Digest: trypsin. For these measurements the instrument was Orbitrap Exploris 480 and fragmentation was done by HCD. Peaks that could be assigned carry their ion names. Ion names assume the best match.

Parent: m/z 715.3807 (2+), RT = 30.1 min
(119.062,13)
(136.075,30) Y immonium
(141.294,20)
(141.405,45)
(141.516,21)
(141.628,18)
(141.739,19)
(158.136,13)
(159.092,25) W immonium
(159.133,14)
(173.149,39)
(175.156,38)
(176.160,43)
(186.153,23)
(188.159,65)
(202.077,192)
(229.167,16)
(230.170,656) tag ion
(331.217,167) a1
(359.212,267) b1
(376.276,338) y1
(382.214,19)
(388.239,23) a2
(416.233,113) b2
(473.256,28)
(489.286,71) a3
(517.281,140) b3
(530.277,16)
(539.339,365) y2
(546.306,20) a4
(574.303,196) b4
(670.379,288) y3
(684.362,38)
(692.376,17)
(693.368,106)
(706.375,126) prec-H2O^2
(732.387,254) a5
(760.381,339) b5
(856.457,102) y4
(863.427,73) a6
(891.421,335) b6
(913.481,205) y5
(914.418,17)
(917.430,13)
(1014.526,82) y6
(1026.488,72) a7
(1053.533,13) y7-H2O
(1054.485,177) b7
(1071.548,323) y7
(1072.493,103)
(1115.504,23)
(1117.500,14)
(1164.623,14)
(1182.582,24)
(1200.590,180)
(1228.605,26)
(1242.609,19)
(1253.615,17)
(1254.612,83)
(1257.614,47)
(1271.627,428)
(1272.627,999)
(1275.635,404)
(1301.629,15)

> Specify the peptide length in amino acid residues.
8 residues.

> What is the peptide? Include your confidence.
{"(+229.16)-EGTGWMYK(+229.16)": "99%"}

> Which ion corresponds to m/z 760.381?
Ion: b5. m/z: 760.381. Corresponds to the first 5 residues (EGTGW), charge 1+.

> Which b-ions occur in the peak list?
b1, b2, b3, b4, b5, b6 and b7.

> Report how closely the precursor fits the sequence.
Error in ppm: -0.6 (calculated m/z 715.3811).

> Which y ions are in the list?
y1, y2, y3, y4, y5, y6 and y7.